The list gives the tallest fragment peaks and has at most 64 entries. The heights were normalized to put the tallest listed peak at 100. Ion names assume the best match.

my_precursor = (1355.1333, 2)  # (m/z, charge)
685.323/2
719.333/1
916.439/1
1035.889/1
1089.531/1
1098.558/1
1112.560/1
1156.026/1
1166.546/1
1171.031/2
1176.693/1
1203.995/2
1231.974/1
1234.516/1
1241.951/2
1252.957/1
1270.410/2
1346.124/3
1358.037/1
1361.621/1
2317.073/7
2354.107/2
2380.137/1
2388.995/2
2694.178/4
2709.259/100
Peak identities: no ion series assigned
Proposed peptide: no peptide assigned
Precursor neutral mass: 2708.252 Da

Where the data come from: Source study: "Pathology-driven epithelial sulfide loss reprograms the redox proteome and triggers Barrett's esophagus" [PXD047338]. Sample: Homo sapiens. Recorded for this sample: material: esophageal biopsy. Protein cleavage by trypsin. MS instrument: timsTOF Pro 2.